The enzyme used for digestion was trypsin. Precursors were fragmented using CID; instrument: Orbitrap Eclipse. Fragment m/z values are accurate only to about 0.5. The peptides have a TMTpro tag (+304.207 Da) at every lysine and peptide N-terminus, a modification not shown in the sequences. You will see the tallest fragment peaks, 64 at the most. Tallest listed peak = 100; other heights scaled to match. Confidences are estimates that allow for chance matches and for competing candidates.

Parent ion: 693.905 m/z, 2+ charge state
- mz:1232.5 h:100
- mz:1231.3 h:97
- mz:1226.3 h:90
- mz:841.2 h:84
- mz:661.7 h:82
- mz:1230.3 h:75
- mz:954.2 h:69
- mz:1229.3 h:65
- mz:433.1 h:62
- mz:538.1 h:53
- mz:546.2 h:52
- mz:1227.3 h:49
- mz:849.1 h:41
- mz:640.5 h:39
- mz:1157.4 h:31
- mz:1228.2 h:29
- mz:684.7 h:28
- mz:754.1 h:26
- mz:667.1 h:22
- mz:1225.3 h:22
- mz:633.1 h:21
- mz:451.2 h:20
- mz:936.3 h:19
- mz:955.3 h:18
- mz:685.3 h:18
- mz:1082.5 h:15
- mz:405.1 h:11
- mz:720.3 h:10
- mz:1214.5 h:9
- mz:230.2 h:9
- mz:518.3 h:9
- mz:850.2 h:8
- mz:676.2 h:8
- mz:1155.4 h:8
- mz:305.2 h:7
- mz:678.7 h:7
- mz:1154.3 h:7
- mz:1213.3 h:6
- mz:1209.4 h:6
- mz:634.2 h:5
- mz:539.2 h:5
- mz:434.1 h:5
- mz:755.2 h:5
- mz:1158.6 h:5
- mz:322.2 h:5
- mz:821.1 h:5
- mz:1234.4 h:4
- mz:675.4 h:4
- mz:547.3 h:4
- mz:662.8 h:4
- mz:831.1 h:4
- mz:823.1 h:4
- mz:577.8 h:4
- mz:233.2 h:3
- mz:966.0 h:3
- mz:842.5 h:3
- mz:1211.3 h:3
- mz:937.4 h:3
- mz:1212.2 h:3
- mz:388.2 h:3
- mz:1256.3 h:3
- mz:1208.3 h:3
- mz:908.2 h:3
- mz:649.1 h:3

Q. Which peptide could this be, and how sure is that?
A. QISSESK
Confidence: 99%

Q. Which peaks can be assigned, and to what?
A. {"y5+": 841.2, "y6+": 954.2, "b1+": 433.1, "y2+": 538.1, "b2+": 546.2, "b5+": 849.1, "prec-H2O++": 684.7, "y4+": 754.1, "y3+": 667.1, "b3+": 633.1, "y1+": 451.2, "b6+": 936.3, "y6+ isotope": 955.3, "a1+": 405.1, "b4+": 720.3, "a2+": 518.3, "b5+ isotope": 850.2, "b3+ isotope": 634.2, "y2+ isotope": 539.2, "y4+ isotope": 755.2, "b2+ isotope": 547.3, "b5-H2O+": 831.1, "y5-H2O+": 823.1, "y3-H2O+": 649.1}

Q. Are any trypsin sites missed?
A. No.

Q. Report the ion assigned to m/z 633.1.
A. mz=633.1; ion=b3+; description=the first 3 residues (QIS), charge 1+

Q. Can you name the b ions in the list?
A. b1, b2, b3, b4, b5 and b6.